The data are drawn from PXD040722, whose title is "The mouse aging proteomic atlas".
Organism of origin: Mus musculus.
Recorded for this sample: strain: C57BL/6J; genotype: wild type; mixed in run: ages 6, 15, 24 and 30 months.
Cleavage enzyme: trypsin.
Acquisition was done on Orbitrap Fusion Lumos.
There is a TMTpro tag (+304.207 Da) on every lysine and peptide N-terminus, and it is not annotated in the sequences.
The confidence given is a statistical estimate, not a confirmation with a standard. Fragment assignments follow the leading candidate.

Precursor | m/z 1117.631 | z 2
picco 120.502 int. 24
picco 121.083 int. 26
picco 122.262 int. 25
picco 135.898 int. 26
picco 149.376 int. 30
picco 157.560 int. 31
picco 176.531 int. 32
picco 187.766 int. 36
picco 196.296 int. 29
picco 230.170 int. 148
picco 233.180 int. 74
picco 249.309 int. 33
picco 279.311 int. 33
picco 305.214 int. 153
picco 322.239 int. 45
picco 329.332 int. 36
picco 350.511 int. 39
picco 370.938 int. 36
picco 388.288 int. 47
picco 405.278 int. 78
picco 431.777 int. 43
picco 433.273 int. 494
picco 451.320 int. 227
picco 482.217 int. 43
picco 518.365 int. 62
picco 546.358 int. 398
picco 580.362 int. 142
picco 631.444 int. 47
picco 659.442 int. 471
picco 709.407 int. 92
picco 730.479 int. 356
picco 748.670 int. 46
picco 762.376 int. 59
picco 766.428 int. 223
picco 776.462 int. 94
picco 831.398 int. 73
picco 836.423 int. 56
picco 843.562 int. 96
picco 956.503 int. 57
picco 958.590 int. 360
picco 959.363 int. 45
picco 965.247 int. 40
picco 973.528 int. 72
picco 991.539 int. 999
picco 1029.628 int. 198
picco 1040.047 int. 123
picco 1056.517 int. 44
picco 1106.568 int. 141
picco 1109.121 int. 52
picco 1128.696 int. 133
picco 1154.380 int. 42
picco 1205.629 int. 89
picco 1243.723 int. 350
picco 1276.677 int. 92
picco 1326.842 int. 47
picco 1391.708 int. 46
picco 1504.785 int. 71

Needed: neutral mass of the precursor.
M = (m/z − 1.00728) × 2 = 2233.247 Da.

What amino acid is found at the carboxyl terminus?
Lysine (K).

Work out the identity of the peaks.
| m/z | ion |
|---|---|
| 451.320 | y1 +K |
| 580.362 | y2 +E |
| 709.407 | y3 +E |
| 766.428 | y4 +G |
| 991.539 | y6 +PQ |
| 1106.568 | y7 +D |
| 1205.629 | y8 +V |
| 1276.677 | y9 +A |
| 1391.708 | y10 +D |
| 1504.785 | y11 +L |
| 433.273 | b1 +Q |
| 546.358 | b2 +L |
| 659.442 | b3 +L |
| 730.479 | b4 +A |
| 843.562 | b5 +L |
| 958.590 | b6 +D |
| 1029.628 | b7 +A |
| 1128.696 | b8 +V |
| 1243.723 | b9 +D |
| 973.528 | y6-H2O |
| 405.278 | a1 |
| 518.365 | a2 |
| 631.444 | a3 |
| 1109.121 | precursor-NH3++ |
| 305.214 | cleaved tag |

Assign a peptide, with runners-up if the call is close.
QLLALDAVDPQGEEK, probability 0.99

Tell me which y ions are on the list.
y1, y2, y3, y4, y6, y7, y8, y9, y10 and y11.

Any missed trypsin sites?
No missed cleavages.

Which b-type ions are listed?
b1, b2, b3, b4, b5, b6, b7, b8 and b9.